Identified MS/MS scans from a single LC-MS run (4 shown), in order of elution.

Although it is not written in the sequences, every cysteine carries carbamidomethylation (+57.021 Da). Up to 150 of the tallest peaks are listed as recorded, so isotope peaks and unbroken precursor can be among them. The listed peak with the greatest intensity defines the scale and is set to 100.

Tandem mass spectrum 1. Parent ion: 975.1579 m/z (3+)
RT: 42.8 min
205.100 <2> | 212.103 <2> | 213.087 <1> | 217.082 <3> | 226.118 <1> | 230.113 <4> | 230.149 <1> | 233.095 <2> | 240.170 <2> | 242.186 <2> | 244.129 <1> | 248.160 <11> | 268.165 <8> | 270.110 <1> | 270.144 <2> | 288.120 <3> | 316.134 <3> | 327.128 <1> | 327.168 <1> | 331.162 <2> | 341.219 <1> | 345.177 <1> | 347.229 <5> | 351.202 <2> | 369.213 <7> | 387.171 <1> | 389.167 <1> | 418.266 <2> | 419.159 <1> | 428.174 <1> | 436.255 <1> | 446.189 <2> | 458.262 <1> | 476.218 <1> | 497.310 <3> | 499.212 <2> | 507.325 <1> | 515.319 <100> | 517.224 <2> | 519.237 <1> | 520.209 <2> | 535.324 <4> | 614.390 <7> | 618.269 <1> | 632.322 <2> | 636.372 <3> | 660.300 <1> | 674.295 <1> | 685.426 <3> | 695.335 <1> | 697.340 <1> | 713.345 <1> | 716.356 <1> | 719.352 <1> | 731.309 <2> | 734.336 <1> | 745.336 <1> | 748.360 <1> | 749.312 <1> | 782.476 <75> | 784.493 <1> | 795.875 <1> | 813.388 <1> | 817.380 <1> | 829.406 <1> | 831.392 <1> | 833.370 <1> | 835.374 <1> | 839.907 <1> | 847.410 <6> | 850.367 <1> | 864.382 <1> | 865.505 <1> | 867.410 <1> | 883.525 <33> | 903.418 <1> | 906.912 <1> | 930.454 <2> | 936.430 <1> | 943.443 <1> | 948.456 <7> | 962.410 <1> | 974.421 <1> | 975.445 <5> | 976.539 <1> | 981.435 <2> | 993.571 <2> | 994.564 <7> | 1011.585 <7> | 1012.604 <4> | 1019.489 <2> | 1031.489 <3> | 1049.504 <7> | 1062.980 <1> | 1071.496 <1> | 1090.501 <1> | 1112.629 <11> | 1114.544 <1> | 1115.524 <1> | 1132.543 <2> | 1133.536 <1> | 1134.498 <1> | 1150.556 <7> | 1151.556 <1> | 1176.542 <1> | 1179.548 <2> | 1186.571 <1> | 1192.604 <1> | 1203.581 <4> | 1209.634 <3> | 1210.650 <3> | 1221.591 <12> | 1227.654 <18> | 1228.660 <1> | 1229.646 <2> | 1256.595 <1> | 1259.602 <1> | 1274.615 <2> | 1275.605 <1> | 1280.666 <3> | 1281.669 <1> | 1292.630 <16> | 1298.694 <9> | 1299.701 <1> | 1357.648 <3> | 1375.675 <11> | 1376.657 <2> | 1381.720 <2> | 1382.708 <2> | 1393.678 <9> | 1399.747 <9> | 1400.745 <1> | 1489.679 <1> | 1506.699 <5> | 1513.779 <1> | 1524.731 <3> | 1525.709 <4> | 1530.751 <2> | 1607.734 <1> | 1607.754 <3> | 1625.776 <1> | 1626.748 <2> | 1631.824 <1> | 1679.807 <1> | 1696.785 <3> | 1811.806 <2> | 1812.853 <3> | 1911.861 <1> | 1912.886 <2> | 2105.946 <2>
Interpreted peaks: 248.160 = y2 +TK, 347.229 = y3 +V, 418.266 = y4 +A, 515.319 = y5 +P, 614.390 = y6 +V, 685.426 = y7 +A, 782.476 = y8 +P, 883.525 = y9 +T, 1011.585 = y10 +Q, 1112.629 = y11 +T, 1227.654 = y12 +D, 1298.694 = y13 +A, 1399.747 = y14 +T, 1631.824 = y16 +TM, 242.186 = b2 +IK, 458.262 = b4 +TD, 632.322 = b6 +SS, 719.352 = b7 +S, 847.410 = b8 +Q, 948.456 = b9 +T, 1049.504 = b10 +T, 1150.556 = b11 +T, 1221.591 = b12 +A, 1292.630 = b13 +A, 1393.678 = b14 +T, 697.340 = b14++, 1524.731 = b15 +M, 1625.776 = b16 +T, 813.388 = b16++, 1696.785 = b17 +A, 1811.806 = b18 +D, 1912.886 = b19 +T, 1071.496 = b21++ +QT, 230.149 = y2-H2O, 497.310 = y5-H2O, 865.505 = y9-H2O, 993.571 = y10-H2O, 994.564 = y10-NH3, 1209.634 = y12-H2O, 1280.666 = y13-H2O, 1381.720 = y14-H2O, 1382.708 = y14-NH3, 1513.779 = y15-NH3, 829.406 = b8-H2O, 930.454 = b9-H2O, 1031.489 = b10-H2O, 1132.543 = b11-H2O, 1203.581 = b12-H2O, 1274.615 = b13-H2O, 1375.675 = b14-H2O, 1376.657 = b14-NH3, 1506.699 = b15-H2O, 1607.754 = b16-H2O, 839.907 = b17-H2O++, 1062.980 = b21-NH3++, 205.100 = internal TM-CO, 212.103 = internal QT-H2O, 217.082 = internal TD, 226.118 = internal TAA-H2O, 230.113 = internal QT, 233.095 = internal TM, 244.129 = internal TAA, 268.165 = internal PAV, 270.110 = internal TAD-H2O, 270.144 = internal TPA, 288.120 = internal TAD, 327.168 = internal QTP, 331.162 = internal QTT, 345.177 = internal KTD, 369.213 = internal TPAV, 389.167 = internal TADT, 419.159 = internal MTAD, 436.255 = internal PAVPA, 446.189 = internal DTQT, 535.324 = internal PAVPAV, 1151.556 = b11 M+1, 1228.660 = y12 M+1, 1281.669 = y13-H2O M+1, 1299.701 = y13 M+1, 1400.745 = y14 M+1
Peptide call: IKTDSSSQTTTAATMTADTQTPAVPAVTK (confidence 99%)
Chemical formula: C121H207N33O48S
Matched intensity: 83%

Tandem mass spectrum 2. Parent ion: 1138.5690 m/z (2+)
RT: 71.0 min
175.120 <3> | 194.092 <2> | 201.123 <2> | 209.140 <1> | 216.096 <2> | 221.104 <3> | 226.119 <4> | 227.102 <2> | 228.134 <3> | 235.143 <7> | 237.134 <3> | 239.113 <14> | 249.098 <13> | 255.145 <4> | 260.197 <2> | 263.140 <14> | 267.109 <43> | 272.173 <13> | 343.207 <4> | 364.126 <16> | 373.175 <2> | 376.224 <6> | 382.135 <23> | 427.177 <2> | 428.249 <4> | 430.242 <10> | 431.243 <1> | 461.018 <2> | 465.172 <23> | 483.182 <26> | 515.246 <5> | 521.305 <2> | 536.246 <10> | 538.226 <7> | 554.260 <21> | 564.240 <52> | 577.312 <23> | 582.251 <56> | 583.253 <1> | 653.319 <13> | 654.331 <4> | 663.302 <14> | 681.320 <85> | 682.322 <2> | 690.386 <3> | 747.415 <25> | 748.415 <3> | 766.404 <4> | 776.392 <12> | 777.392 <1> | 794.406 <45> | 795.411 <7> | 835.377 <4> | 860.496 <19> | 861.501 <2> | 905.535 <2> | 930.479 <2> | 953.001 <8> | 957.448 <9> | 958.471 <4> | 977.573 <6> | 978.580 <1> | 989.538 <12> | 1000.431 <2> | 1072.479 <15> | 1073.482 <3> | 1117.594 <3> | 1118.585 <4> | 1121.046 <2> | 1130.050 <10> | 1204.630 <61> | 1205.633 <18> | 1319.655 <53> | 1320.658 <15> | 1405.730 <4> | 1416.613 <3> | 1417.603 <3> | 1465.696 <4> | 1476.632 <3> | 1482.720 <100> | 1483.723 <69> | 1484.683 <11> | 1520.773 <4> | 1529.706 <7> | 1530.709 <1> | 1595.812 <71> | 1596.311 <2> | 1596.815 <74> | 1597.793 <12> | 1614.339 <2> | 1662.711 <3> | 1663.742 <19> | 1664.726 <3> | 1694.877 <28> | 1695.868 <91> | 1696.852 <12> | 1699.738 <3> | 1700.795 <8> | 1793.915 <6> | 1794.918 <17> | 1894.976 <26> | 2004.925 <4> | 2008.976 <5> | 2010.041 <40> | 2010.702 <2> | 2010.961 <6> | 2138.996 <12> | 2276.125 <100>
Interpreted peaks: 175.120 = y1 +R, 272.173 = y2 +P, 343.207 = y3 +A, 430.242 = y4 +S, 577.312 = y5 +F, 690.386 = y6 +I, 747.415 = y7 +G, 860.496 = y8 +L, 989.538 = y9 +E, 1117.594 = y10 +Q, 1204.630 = y11 +S, 1319.655 = y12 +D, 1482.720 = y13 +Y, 1595.812 = y14 +I, 1694.877 = y15 +V, 1793.915 = y16 +V, 1894.976 = y17 +T, 2010.041 = y18 +D, 267.109 = b2 +HE, 382.135 = b3 +D, 483.182 = b4 +T, 582.251 = b5 +V, 681.320 = b6 +V, 794.406 = b7 +I, 957.448 = b8 +Y, 1072.479 = b9 +D, 1416.613 = b12 +SQE, 1529.706 = b13 +L, 2004.925 = b18, 255.145 = y2-NH3, 1465.696 = y13-NH3, 249.098 = b2-H2O, 364.126 = b3-H2O, 465.172 = b4-H2O, 564.240 = b5-H2O, 663.302 = b6-H2O, 776.392 = b7-H2O, 958.471 = b17-H2O++, 239.113 = a2, 554.260 = a5, 766.404 = a7, 1130.050 = prec-NH3++, 2276.125 = prec, 201.123 = internal TV, 216.096 = internal SQ, 376.224 = internal VIY, 431.243 = y4 M+1, 583.253 = b5 M+1, 682.322 = b6 M+1, 748.415 = y7 M+1, 777.392 = b7-H2O M+1, 795.411 = b7 M+1, 861.501 = y8 M+1, 1073.482 = b9 M+1, 1205.633 = y11 M+1, 1320.658 = y12 M+1, 1483.723 = y13 M+1, 1530.709 = b13 M+1, 1596.815 = y14 M+1
Peptide call: HEDTVVIYDSQELGIFSAPR (confidence 99%)
Chemical formula: C101H154N26O34
Matched intensity: 79%

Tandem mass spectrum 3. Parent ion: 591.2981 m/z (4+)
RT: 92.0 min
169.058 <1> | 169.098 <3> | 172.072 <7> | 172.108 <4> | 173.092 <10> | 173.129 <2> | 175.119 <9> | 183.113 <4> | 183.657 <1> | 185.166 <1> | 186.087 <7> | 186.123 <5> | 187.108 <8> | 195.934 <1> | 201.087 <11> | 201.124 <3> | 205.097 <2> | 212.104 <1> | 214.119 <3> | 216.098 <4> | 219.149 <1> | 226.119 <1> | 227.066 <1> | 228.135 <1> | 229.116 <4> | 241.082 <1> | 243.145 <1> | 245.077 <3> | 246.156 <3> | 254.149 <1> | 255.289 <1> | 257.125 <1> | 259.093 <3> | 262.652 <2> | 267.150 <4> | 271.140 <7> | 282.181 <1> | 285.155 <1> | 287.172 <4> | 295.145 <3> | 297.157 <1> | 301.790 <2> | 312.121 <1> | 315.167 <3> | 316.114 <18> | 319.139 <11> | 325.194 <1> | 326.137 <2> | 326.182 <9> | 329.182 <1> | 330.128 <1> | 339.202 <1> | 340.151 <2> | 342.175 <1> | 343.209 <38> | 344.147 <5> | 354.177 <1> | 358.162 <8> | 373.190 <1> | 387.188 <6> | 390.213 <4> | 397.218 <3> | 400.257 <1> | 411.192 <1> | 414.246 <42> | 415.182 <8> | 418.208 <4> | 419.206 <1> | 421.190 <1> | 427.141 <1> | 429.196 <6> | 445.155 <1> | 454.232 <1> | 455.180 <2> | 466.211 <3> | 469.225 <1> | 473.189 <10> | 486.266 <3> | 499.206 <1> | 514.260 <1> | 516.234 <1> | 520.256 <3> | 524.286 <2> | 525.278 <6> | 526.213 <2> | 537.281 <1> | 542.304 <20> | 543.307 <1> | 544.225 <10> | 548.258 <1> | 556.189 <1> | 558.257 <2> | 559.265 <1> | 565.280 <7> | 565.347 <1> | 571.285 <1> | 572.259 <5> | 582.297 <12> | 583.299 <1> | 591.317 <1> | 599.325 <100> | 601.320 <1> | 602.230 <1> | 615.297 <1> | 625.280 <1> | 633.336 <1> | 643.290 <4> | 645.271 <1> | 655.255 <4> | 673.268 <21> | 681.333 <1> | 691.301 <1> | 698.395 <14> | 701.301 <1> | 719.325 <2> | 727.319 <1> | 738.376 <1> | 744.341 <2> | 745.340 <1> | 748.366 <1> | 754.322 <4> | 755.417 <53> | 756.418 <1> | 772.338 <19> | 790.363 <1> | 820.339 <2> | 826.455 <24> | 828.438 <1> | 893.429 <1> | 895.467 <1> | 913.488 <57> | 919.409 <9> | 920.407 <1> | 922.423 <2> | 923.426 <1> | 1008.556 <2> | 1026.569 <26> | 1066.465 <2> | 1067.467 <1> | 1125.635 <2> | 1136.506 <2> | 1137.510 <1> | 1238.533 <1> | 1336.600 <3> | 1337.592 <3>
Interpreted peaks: 175.119 = y1 +R, 246.156 = y2 +A, 343.209 = y3 +P, 172.108 = y3++, 414.246 = y4 +A, 542.304 = y5 +Q, 599.325 = y6 +G, 698.395 = y7 +V, 755.417 = y8 +G, 826.455 = y9 +A, 913.488 = y10 +S, 1026.569 = y11 +L, 1125.635 = y12 +V, 201.087 = b2 +AE, 316.114 = b3 +D, 415.182 = b4 +V, 544.225 = b5 +E, 673.268 = b6 +E, 772.338 = b7 +V, 919.409 = b8 +F, 1066.465 = b9 +F, 1336.600 = b12 +GNV, 326.182 = y3-NH3, 397.218 = y4-NH3, 525.278 = y5-NH3, 582.297 = y6-NH3, 895.467 = y10-H2O, 1008.556 = y11-H2O, 526.213 = b5-H2O, 655.255 = b6-H2O, 754.322 = b7-H2O, 173.092 = a2, 387.188 = a4, 516.234 = a5, 645.271 = a6, 744.341 = a7, 169.098 = internal AP, 172.072 = internal GN, 173.129 = internal LS-CO, 183.113 = internal LS-H2O, 186.087 = internal GQ, 186.123 = internal NV-CO, 201.124 = internal LS, 205.097 = internal FG, 214.119 = internal NV, 216.098 = internal SAG, 227.066 = internal ED-H2O, 228.135 = internal AGV, 229.116 = internal VE, 241.082 = internal EE-H2O, 245.077 = internal ED, 257.125 = internal GQA, 259.093 = internal EE, 267.150 = internal FF-CO, 271.140 = internal GNV, 285.155 = internal VGQ, 295.145 = internal FF, 297.157 = internal QAP, 315.167 = internal SAGV, 319.139 = internal FGN, 326.137 = internal EDV-H2O, 329.182 = internal LSAG, 340.151 = internal VEE-H2O, 342.175 = internal GVGQ, 344.147 = internal EDV, 354.177 = internal GQAP, 358.162 = internal VEE, 418.208 = internal FGNV, 466.211 = internal FFGN, 473.189 = internal EDVE, 543.307 = y5 M+1, 583.299 = y6-NH3 M+1, 745.340 = a7 M+1, 756.418 = y8 M+1, 920.407 = b8 M+1, 1067.467 = b9 M+1, 1337.592 = b12 M+1
Peptide call: AEDVEEVFFGNVLSAGVGQAPAR (confidence 99%)
Chemical formula: C104H160N28O35
Matched intensity: 86%

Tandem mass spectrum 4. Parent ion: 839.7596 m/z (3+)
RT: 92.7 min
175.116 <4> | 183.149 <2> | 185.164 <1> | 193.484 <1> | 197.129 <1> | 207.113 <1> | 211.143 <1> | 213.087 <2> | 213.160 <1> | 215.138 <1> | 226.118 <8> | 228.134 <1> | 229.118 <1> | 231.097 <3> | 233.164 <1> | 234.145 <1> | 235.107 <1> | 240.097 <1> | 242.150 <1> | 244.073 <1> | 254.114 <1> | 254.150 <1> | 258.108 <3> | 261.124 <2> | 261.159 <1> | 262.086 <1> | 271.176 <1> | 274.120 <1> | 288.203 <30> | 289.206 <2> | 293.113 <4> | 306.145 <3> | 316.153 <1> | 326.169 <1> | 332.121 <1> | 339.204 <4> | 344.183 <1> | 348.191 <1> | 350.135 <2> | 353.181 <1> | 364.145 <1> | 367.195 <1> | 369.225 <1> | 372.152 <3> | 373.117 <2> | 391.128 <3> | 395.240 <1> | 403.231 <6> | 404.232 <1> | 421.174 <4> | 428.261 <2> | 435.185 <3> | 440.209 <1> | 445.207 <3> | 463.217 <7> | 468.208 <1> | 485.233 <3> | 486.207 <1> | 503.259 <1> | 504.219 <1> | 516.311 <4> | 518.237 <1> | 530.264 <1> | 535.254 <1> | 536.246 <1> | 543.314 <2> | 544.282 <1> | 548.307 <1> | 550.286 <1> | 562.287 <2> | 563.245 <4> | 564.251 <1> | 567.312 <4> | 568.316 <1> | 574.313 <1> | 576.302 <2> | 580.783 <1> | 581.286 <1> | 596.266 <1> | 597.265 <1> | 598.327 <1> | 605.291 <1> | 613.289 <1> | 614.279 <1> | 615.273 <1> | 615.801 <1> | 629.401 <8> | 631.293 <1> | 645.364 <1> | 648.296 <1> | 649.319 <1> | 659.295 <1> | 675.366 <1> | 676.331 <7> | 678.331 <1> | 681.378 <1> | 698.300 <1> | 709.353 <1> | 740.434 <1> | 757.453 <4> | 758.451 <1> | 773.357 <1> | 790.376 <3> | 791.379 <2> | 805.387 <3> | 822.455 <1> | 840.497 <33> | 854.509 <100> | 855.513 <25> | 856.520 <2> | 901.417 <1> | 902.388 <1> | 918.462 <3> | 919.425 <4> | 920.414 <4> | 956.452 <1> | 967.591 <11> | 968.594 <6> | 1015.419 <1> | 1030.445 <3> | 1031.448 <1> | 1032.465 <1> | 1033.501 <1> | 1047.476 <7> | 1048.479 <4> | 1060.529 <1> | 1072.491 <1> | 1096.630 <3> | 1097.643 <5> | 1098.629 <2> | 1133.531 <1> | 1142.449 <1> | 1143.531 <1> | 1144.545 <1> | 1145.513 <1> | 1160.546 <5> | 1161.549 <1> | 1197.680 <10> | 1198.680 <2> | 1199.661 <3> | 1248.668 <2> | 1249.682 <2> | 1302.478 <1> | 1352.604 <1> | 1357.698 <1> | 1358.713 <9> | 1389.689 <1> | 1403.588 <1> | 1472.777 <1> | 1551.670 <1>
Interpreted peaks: 175.116 = y1 +R, 288.203 = y2 +L, 403.231 = y3 +D, 516.311 = y4 +I, 629.401 = y5 +L, 757.453 = y6 +Q, 854.509 = y7 +P, 967.591 = y8 +L, 1096.630 = y9 +E, 1197.680 = y10 +T, 1357.698 = y11 +C, 306.145 = b3 +AAY, 435.185 = b4 +E, 563.245 = b5 +Q, 676.331 = b6 +L, 790.376 = b7 +N, 919.425 = b8 +E, 1047.476 = b9 +Q, 1160.546 = b10 +L, 271.176 = y2-NH3, 740.434 = y6-NH3, 659.295 = b6-NH3, 773.357 = b7-NH3, 901.417 = b8-H2O, 902.388 = b8-NH3, 1030.445 = b9-NH3, 1143.531 = b10-NH3, 535.254 = a5, 183.149 = internal LP-CO, 207.113 = internal AY-CO, 211.143 = internal LP, 213.087 = internal TE-H2O, 226.118 = internal PQ, 228.134 = internal LN, 229.118 = internal ID, 231.097 = internal TE, 235.107 = internal AY, 240.097 = internal EQ-H2O, 242.150 = internal QL, 244.073 = internal CT-H2O, 258.108 = internal EQ, 262.086 = internal CT, 274.120 = internal LC, 293.113 = internal YE, 326.169 = internal TEL-H2O, 339.204 = internal LPQ, 344.183 = internal TEL, 372.152 = internal NEQ, 373.117 = internal CTE-H2O, 391.128 = internal CTE, 421.174 = internal YEQ, 485.233 = internal EQLN, 567.312 = internal PQLID, 289.206 = y2 M+1, 404.232 = y3 M+1, 564.251 = b5 M+1, 568.316 = internal PQLID M+1, 758.451 = y6 M+1, 791.379 = b7 M+1, 855.513 = y7 M+1, 856.520 = y7 M+2, 968.594 = y8 M+1, 1031.448 = b9-NH3 M+1, 1048.479 = b9 M+1, 1161.549 = b10 M+1, 1198.680 = y10 M+1
Peptide call: AAYEQLNEQLCTELPQLIDLR (confidence 99%)
Chemical formula: C109H177N29O37S
Matched intensity: 71%

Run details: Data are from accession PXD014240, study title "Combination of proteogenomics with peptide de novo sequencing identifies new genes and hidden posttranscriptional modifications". The sample was obtained from Sordaria macrospora. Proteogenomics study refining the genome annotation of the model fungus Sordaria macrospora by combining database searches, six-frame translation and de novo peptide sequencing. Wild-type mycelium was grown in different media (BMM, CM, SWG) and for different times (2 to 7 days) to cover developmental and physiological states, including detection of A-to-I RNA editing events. The sample: strain: R19027 (wild type); genotype: wild type; genome: PRJNA391581; material: mycelium; time: 7 days; medium: BMM liquid medium; method: trypsin digestion, pH 8. Proteins were digested with trypsin.